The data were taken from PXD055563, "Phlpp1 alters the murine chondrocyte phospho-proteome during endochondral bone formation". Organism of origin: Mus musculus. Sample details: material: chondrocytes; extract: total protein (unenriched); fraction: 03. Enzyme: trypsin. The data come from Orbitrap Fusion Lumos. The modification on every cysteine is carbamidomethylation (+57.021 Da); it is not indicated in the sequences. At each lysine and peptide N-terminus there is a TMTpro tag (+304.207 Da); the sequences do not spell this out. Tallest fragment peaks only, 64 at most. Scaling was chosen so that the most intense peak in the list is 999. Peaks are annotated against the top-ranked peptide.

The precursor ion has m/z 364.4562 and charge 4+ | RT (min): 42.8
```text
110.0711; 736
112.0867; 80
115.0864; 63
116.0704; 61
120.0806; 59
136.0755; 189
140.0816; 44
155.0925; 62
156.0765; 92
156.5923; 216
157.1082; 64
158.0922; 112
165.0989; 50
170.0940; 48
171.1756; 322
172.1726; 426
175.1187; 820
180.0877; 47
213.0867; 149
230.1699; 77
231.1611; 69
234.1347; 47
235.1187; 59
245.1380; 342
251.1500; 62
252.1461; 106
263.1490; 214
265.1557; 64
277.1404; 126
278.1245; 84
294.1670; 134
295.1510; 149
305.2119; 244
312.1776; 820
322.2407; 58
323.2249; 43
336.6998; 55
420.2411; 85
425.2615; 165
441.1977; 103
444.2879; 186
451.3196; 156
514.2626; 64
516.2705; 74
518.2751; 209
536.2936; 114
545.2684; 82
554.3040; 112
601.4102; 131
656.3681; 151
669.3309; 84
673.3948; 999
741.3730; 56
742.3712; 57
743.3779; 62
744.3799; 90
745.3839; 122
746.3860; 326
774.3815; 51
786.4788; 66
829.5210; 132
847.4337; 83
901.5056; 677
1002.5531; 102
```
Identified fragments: 110.0711 [immonium H] | 112.0867 [immonium R-NH3] | 156.5923 [y2 2+] | 157.1082 [y1-H2O] | 158.0922 [y1-NH3] | 175.1187 [y1] | 213.0867 [internal PD] | 231.1611 [b1 2+] | 251.1500 [internal IH] | 294.1670 [y2-H2O] | 295.1510 [y2-NH3] | 305.2119 [cleaved tag] | 312.1776 [y2] | 425.2615 [y3] | 441.1977 [internal PDLD] | 536.2936 [y4-H2O] | 554.3040 [y4] | 656.3681 [b3-NH3] | 669.3309 [y5] | 673.3948 [b3] | 786.4788 [b4] | 901.5056 [b5]
Proposed sequence: RPDLDEIHR
P(correct): 0.99
Calculated monoisotopic mass: 1453.7962 Da; Explained intensity: 56%; Cleavages seen: 7 of 8; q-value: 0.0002